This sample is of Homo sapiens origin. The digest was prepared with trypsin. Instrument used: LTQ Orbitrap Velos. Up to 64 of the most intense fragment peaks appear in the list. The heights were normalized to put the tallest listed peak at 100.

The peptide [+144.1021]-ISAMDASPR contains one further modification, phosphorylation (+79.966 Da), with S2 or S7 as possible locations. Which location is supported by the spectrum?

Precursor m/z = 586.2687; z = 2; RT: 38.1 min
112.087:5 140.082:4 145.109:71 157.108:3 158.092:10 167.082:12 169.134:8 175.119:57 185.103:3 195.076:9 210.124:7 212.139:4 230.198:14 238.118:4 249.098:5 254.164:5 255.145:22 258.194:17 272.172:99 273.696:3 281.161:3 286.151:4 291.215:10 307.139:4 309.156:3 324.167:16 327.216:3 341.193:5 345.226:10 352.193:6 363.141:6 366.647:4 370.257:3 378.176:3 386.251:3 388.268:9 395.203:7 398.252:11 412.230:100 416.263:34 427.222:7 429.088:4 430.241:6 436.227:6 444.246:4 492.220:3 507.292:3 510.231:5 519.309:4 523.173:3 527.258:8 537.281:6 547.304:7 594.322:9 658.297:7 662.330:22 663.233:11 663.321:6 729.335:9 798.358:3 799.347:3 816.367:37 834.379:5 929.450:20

The residue carrying it is S7: [+144.1021]-ISAMDAS[+79.9663]PR. The observation of b2 at 345.226, b3 at 416.263 and b5 at 662.330 is consistent with S7 and inconsistent with S2.

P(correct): 99%
Interpreted peaks: imm. R-NH3 112.087 | intact tag 145.109 | y1-H2O 157.108 | y1-NH3 158.092 | y1 175.119 | a1 230.198 | y2-H2O 254.164 | y2-NH3 255.145 | b1 258.194 | y2 272.172 | b2-H2O 327.216 | y3-H3PO4 341.193 | b2 345.226 | a3 388.268 | b3-H2O 398.252 | y4-H3PO4 412.230 | b3 416.263 | a4 519.309 | y5-H3PO4 527.258 | p-H3PO4(2+) 537.281 | b4 547.304 | y6-H3PO4 658.297 | b5 662.330 | y7-H3PO4 729.335 | y8-H3PO4 816.367